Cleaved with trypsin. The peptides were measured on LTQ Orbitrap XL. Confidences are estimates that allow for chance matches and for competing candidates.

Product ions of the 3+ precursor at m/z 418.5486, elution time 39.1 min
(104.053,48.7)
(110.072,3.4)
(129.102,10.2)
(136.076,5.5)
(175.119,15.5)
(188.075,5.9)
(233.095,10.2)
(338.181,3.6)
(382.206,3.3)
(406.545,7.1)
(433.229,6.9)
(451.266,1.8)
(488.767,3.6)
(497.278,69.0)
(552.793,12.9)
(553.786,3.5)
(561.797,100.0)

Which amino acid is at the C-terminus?
Arginine, written R.

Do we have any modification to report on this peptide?
No.

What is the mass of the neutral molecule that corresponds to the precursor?
1252.624 Da = 3 × (m/z − 1.00728).

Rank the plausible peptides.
{"MEKREELYR": 0.99}

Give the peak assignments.
y8 2+	561.797
y7 2+	497.278
imm M	104.053
y1	175.119
y8-H2O 2+	552.793
a2	233.095
y6 2+	433.229
imm Y	136.076
y2	338.181
y7-NH3 2+	488.767
y3	451.266

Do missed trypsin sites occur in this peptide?
2, on the C-terminal side of K3 and R4.

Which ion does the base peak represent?
m/z 561.797 is identified as y8 2+, representing the last 8 residues (EKREELYR), charge 2+.

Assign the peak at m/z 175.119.
The ion observed at m/z 175.119 is y1. It represents the last residue (R), charge 1+.